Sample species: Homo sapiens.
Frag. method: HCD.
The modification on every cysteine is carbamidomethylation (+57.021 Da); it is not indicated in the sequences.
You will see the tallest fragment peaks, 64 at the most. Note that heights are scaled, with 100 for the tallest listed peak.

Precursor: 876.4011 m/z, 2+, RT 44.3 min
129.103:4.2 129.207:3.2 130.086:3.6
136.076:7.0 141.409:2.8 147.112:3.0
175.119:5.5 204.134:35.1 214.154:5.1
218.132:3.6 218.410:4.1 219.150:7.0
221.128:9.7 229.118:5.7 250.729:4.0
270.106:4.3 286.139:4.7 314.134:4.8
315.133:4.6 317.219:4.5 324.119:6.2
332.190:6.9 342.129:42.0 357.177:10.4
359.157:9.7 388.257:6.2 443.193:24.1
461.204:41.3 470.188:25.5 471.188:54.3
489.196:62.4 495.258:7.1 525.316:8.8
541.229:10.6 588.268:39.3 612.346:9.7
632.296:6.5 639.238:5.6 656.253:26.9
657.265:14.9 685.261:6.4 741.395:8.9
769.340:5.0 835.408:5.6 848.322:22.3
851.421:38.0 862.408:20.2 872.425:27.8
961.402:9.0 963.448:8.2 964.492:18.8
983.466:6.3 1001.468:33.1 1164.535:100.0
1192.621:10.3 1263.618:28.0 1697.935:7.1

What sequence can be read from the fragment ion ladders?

Taking the precursor at m/z 876.4011 with its charge of 2+, we get a neutral mass of 1750.788 Da.

The y series goes from the C-terminus, and its starting value is water plus a proton (19.018):
y1 147.112: +128.094 = K
y2 204.134: +57.022 = G
y3 317.219: +113.085 = L/I
y4 388.257: +71.038 = A
y5 525.316: +137.059 = H
y6 612.346: +87.030 = S
y7 741.395: +129.049 = E
y8 872.425: +131.030 = M
y9 1001.468: +129.043 = E
y10 1164.535: +163.067 = Y
y11 1263.618: +99.083 = V
From the last y ion up to MH+: 488.18 = a gap (residues unknown)

b series, read from the N-terminus, starting from a proton (1.007):
b ion 342.129: +341.122 = a gap (residues unknown)
b ion 489.196: +147.067 = F
b ion 588.268: +99.072 = V

Together the steps give <gap 341.122>FVYEMESHALGK, with each open stretch written as its mass. Any L could be I.

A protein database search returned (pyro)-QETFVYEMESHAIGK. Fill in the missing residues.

The gap of 341.122 is (pyro)-QET, calculated 341.122.
The whole peptide comes to 1750.787 Da, against 1750.788 measured.

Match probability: 0.99
Labelled peaks:
1164.535: y10
489.196: b4
471.188: b4-H2O
342.129: b3
461.204: a4
588.268: b5
204.134: y2
1001.468: y9
1263.618: y11
872.425: y8
612.346: y6
741.395: y7
525.316: y5
136.076: imm Y
632.296: y11++
983.466: y9-H2O
324.119: b3-H2O
388.257: y4
314.134: a3
317.219: y3
129.103: y1-H2O
130.086: y1-NH3
147.112: y1